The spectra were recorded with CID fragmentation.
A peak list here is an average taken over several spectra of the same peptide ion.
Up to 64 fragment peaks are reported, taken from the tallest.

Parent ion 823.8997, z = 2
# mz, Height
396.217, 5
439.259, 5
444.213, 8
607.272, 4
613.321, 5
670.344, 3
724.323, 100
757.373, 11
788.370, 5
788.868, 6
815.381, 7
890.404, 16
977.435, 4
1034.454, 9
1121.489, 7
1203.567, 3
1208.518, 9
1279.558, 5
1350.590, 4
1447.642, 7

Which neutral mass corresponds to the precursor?
1645.785 Da. Working: subtract the proton mass 1.00728 from the m/z, then multiply by 2.

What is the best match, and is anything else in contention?
1) AKPAASSGSPWYGPDR [99%]

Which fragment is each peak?
439.259 [b5+], 444.213 [y4+], 607.272 [y5+], 613.321 [b7+], 670.344 [b8+], 724.323 [y14++], 757.373 [b9+], 788.370 [y15++], 788.868 [y15++ iso1], 815.381 [p-NH3++], 890.404 [y7+], 977.435 [y8+], 1034.454 [y9+], 1121.489 [y10+], 1203.567 [b12+], 1208.518 [y11+], 1279.558 [y12+], 1350.590 [y13+], 1447.642 [y14+]